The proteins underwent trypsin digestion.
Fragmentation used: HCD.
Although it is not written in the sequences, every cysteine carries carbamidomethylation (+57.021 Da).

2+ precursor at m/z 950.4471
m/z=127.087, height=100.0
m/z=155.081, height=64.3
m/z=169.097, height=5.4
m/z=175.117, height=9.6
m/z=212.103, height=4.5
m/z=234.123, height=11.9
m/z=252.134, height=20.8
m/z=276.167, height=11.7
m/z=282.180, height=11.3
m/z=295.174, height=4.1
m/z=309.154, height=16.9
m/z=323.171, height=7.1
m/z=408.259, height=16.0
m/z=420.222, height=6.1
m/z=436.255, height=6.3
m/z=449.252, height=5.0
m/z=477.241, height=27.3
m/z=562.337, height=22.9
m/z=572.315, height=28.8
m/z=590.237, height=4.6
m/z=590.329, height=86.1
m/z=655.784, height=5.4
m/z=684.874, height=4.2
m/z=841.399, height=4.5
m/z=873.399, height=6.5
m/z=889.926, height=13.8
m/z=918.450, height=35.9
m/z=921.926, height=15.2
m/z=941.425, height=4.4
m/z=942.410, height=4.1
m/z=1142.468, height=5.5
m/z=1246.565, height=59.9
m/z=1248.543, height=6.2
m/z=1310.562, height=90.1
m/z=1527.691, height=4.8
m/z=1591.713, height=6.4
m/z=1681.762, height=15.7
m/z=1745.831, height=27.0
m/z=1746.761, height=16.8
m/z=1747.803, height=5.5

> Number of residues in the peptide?
19 residues in total.

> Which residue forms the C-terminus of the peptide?
R = arginine.

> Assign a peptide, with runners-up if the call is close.
GPPGPALPATM(+15.99)NNSSSETR (confident, 99%)

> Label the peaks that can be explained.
[(175.117, "y1"), (276.167, "y2"), (1142.468, "y10"), (1310.562, "y12"), (655.784, "y12²⁺"), (1591.713, "y15"), (1745.831, "y17"), (873.399, "y17²⁺"), (921.926, "y18²⁺"), (155.081, "b2"), (252.134, "b3"), (309.154, "b4"), (477.241, "b6"), (590.329, "b7"), (1246.565, "y12-CH4SO"), (234.123, "b3-H2O"), (572.315, "b7-H2O"), (127.087, "a2"), (449.252, "a6"), (918.450, "precursor-CH4SO²⁺"), (941.425, "precursor-H2O²⁺"), (169.097, "int PA"), (282.180, "int PAL"), (323.171, "int PGPA"), (420.222, "int PPGPA"), (436.255, "int PGPAL")]